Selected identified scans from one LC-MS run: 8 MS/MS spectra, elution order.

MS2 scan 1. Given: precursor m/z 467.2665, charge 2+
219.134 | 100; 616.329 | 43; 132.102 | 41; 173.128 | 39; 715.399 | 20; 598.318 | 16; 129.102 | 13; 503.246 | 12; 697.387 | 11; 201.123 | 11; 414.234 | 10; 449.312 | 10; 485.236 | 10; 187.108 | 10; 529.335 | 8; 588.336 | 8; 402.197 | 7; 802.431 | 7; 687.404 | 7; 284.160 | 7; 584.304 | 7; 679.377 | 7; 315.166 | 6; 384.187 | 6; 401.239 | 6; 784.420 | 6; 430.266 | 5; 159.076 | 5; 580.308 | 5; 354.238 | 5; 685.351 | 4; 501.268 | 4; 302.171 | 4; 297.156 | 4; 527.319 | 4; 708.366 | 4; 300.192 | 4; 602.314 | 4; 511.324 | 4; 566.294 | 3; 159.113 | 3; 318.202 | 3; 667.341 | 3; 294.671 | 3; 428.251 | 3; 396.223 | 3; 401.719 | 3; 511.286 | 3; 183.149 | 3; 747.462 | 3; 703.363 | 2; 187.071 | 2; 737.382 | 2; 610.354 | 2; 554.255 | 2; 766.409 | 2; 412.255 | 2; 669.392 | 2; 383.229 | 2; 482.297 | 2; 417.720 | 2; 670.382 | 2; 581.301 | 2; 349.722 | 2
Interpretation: DAKSTIVSI (0.99)
Mods: none | Molecular formula: C40H72N10O15 | Explained intensity: 68% | Order not shown by the fragments: D1-A2
Marked peaks:
y1+: 132.10
a2+: 159.08
internal VS-CO: 159.11
b2+: 187.07
internal VS: 187.11
y2-H2O+: 201.12
y2+: 219.13
internal STI-H2O: 284.16
b3-H2O+: 297.16
y3-H2O+: 300.19
internal STI: 302.17
b3+: 315.17
y3+: 318.20
b4-H2O+: 384.19
y8-NH3++: 401.24
b8++: 401.72
b4+: 402.20
internal KSTI: 430.27
b5-H2O+: 485.24
b5+: 503.25
a6+: 588.34
b6-H2O+: 598.32
b6+: 616.33
a7+: 687.40
b7-H2O+: 697.39
b7+: 715.40
y7+: 747.46
b8-H2O+: 784.42
b8+: 802.43

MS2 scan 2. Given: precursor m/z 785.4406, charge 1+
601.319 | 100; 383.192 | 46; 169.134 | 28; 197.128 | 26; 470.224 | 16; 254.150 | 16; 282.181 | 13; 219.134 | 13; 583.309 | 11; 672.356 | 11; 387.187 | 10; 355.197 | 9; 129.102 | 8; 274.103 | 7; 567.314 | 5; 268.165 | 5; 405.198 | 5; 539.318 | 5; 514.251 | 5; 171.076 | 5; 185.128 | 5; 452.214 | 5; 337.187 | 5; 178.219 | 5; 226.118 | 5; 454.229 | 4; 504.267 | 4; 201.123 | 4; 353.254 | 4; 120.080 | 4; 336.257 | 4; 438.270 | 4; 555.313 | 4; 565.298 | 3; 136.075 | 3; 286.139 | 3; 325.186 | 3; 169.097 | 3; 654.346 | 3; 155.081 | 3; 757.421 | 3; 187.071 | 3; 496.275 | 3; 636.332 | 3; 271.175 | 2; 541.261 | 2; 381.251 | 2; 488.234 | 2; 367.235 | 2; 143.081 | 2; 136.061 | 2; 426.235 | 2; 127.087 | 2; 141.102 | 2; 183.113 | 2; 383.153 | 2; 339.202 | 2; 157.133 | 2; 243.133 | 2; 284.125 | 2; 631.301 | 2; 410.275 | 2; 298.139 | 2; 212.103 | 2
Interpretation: IAPVGESL (0.99)
Mods: none | Molecular formula: C35H60N8O12 | Explained intensity: 78% | Order not shown by the fragments: none
Marked peaks:
internal AP-CO: 141.10
a2+: 157.13
internal AP: 169.10
internal PV-CO: 169.13
b2+: 185.13
internal GE: 187.07
internal PV: 197.13
y2-H2O+: 201.12
y2+: 219.13
internal PVG: 254.15
internal APV: 268.17
internal GES: 274.10
b3+: 282.18
internal VGE: 286.14
internal APVG: 325.19
a4+: 353.25
b4+: 381.25
internal PVGE: 383.19
y4-H2O+: 387.19
y4+: 405.20
a5+: 410.28
b5+: 438.27
internal PVGES: 470.22
y5+: 504.27
a6+: 539.32
b6+: 567.31
y6-H2O+: 583.31
y6+: 601.32
b7-H2O+: 636.33
b7+: 654.35
y7+: 672.36

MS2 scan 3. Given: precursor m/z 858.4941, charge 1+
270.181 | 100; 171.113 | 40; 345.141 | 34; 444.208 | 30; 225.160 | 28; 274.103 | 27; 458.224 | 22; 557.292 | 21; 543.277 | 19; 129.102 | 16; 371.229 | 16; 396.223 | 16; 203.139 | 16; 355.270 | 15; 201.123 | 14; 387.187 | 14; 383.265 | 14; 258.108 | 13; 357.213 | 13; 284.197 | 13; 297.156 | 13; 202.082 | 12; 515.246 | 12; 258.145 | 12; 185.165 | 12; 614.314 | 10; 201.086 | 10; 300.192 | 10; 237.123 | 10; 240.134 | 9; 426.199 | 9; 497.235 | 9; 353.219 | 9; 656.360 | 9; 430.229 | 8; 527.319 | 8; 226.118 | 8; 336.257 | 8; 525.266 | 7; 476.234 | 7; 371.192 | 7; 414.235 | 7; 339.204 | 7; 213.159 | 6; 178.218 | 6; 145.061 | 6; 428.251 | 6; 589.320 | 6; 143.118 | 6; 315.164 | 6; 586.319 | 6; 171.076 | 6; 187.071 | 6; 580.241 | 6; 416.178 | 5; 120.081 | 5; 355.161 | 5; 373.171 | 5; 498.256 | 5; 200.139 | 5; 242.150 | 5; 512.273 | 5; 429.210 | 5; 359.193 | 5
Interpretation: VAVISGEAL (0.98)
Mods: none | Molecular formula: C38H67N9O13 | Explained intensity: 51% | Order not shown by the fragments: V1-A2, S5-G6, A8-L9
Marked peaks:
a2+: 143.12
b2+: 171.11
y2+: 203.14
internal ISG-H2O: 240.13
internal GEA: 258.11
internal ISG: 258.15
b3+: 270.18
internal SGE: 274.10
internal AVI: 284.20
internal VIS: 300.19
internal SGEA: 345.14
a4+: 355.27
internal VISG: 357.21
y4-H2O+: 371.19
internal AVIS: 371.23
b4+: 383.27
internal ISGE: 387.19
y5-H2O+: 458.22
y5+: 476.23
b6+: 527.32
y6+: 589.32
b7+: 656.36

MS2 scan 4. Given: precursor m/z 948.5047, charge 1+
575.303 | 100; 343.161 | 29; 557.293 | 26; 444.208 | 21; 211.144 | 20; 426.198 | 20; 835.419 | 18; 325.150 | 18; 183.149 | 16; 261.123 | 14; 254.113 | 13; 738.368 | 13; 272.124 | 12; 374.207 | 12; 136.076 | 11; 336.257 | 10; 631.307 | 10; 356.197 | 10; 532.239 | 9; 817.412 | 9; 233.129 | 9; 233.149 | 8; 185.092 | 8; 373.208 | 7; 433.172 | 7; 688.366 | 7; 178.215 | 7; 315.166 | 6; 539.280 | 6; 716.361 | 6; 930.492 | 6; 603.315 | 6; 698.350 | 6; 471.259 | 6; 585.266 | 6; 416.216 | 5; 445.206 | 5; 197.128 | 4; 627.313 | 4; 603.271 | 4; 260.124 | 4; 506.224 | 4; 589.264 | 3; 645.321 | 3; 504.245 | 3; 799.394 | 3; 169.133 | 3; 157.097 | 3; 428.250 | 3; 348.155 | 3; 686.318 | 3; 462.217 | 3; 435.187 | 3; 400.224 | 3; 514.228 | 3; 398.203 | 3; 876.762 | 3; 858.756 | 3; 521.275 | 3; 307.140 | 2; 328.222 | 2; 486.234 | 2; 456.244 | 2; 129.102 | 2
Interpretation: LPYPSSATL (0.99)
Mods: none | Molecular formula: C44H69N9O14 | Explained intensity: 71% | Order not shown by the fragments: none
Marked peaks:
Imm-Y: 136.08
internal PS-CO: 157.10
a2+: 183.15
internal PS: 185.09
b2+: 211.14
internal PY-CO: 233.13
y2+: 233.15
internal PSS-H2O: 254.11
internal SAT: 260.12
internal PY: 261.12
internal PSS: 272.12
internal PSSA: 343.16
internal YPS: 348.16
y4-H2O+: 373.21
b3+: 374.21
internal YPSS: 435.19
internal PSSAT: 444.21
internal PYPS: 445.21
b4+: 471.26
internal PYPSS: 532.24
y6-H2O+: 557.29
y6+: 575.30
b6-H2O+: 627.31
b6+: 645.32
a7+: 688.37
b7-H2O+: 698.35
b7+: 716.36
y7+: 738.37
b8-H2O+: 799.39
b8+: 817.41
y8+: 835.42
precursor-H2O+: 930.49

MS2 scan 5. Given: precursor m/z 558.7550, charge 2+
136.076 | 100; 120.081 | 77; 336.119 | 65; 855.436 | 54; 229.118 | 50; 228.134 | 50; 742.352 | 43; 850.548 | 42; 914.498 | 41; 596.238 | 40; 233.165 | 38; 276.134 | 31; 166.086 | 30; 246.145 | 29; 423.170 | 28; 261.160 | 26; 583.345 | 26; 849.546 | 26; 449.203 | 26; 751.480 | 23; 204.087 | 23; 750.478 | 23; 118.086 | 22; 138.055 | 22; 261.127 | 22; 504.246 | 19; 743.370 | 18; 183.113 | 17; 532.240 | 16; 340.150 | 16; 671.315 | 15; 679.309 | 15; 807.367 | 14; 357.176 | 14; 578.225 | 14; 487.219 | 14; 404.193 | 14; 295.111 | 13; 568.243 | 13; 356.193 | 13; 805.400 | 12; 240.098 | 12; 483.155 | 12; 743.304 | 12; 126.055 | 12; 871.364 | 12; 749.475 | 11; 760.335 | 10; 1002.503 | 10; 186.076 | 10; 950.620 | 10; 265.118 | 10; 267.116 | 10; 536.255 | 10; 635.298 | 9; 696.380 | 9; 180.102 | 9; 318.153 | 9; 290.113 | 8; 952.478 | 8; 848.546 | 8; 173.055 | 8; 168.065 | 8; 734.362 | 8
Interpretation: DGYLM(+15.99)FQQV (0.99)
Mods: oxidation on M5 | Molecular formula: C50H73N11O16S | Explained intensity: 47% | Order not shown by the fragments: D1-G2
Marked peaks:
y1+: 118.09
Imm-F: 120.08
Imm-Y: 136.08
b2+: 173.06
y2-H2O+: 228.13
y2-NH3+: 229.12
y2+: 246.15
b3+: 336.12
y3-H2O+: 356.19
y3-NH3+: 357.18
internal FQQ: 404.19
internal M(+15.99)FQ: 423.17
b4+: 449.20
y4-NH3+: 504.25
b5-CH4SO+: 532.24
internal LM(+15.99)FQ: 536.26
a5+: 568.24
b5-H2O+: 578.23
b5+: 596.24
b6-CH4SO+: 679.31
b6+: 743.30
b7-CH4SO+: 807.37
b7+: 871.36

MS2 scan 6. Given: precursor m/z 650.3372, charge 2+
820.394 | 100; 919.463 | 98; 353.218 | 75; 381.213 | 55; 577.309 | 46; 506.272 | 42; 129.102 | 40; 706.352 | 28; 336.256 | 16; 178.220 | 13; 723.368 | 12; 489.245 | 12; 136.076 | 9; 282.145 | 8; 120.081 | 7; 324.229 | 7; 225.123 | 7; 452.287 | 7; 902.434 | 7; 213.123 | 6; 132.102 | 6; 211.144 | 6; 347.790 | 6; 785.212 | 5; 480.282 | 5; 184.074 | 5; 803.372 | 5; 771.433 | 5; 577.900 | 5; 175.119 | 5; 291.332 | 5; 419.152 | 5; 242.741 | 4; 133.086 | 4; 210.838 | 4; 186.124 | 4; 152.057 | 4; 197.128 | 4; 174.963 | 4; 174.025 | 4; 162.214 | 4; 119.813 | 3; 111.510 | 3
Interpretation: (-17.03)-QIGVVNEAPFSR (0.99)
Mods: cyclisation to pyroglutamate on the N-terminus | Molecular formula: C58H90N16O18 | Explained intensity: 75% | Order not shown by the fragments: Q1-I2, P9-S11
Marked peaks:
Imm-F: 120.08
y1+: 175.12
a2+: 197.13
b2+: 225.12
b3+: 282.15
a4+: 353.22
b4+: 381.21
a5+: 452.29
b5+: 480.28
y4-NH3+: 489.25
y4+: 506.27
y5+: 577.31
y6+: 706.35
b7+: 723.37
y7-NH3+: 803.37
y7+: 820.39
y8-NH3+: 902.43
y8+: 919.46

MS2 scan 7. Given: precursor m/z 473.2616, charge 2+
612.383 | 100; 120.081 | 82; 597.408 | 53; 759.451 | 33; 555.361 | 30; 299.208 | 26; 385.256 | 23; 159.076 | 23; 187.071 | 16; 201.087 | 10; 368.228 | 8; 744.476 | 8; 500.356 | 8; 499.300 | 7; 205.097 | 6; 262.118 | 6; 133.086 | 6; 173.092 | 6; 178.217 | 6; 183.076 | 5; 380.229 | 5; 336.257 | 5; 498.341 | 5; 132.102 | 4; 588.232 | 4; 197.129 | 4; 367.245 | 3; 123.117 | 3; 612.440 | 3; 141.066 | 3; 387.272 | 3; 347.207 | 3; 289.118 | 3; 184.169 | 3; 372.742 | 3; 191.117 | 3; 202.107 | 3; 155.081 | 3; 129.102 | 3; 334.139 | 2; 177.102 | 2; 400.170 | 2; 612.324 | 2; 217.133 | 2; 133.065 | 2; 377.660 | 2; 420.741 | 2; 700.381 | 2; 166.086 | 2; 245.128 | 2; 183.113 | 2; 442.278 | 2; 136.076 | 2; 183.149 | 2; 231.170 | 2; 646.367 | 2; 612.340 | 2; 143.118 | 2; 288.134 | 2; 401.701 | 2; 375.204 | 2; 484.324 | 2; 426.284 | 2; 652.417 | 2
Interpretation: DAFGGLPRL (0.99)
Mods: none | Molecular formula: C43H68N12O12 | Explained intensity: 61% | Order not shown by the fragments: D1-A2, P7-R8
Marked peaks:
Imm-F: 120.08
y1+: 132.10
a2+: 159.08
internal FG-CO: 177.10
b2+: 187.07
internal FG: 205.10
internal FGG: 262.12
b3+: 334.14
y3-H2O+: 367.25
y3-NH3+: 368.23
internal FGGL: 375.20
y7++: 380.23
y3+: 385.26
y4+: 498.34
y5+: 555.36
y6+: 612.38
y7+: 759.45
Further peaks fit a co-eluting peptide: EAFPLRVI [z=2] - b2+ 201.09, y2+ 231.17, y3+ 387.27, y4+ 500.36, y5+ 597.41, y6+ 744.48

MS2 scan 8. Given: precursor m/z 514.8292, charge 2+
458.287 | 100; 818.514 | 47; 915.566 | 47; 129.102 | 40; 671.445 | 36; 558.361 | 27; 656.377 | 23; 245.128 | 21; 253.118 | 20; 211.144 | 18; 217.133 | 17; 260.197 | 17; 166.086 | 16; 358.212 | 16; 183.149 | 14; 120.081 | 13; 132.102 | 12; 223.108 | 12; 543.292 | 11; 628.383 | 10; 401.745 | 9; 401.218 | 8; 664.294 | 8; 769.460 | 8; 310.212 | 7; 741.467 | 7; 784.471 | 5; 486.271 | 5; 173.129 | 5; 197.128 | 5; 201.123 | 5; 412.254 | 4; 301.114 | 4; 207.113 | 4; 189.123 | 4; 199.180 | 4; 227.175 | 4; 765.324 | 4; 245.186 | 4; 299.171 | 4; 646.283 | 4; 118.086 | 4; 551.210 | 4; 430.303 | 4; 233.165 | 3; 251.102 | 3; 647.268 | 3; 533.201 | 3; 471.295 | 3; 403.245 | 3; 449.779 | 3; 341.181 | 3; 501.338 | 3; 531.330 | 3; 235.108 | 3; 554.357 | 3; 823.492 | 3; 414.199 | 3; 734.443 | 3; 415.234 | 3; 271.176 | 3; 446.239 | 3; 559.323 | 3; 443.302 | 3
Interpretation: IPFLGAGIKI (0.99)
Mods: none | Molecular formula: C51H85N11O11 | Explained intensity: 67% | Order not shown by the fragments: none
Marked peaks:
Imm-F: 120.08
y1+: 132.10
a2+: 183.15
b2+: 211.14
internal PF-CO: 217.13
internal PF: 245.13
y2+: 260.20
internal LGAG: 299.17
b3+: 358.21
internal PFLG: 415.23
y4+: 430.30
a4+: 443.30
y9++: 458.29
b4+: 471.30
internal PFLGA: 486.27
y5+: 501.34
internal PFLGAG: 543.29
y6+: 558.36
a7+: 628.38
b7+: 656.38
y7+: 671.45
a8+: 741.47
b8+: 769.46
y8+: 818.51
y9+: 915.57

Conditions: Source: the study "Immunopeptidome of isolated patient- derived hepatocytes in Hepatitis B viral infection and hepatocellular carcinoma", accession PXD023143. The sample was obtained from Homo sapiens. Sample conditions: extract: HLA-I bound peptides (immunoprecipitation). Enzyme: none (no digestion step). Instrument: Orbitrap Fusion Lumos; fragmentation: HCD.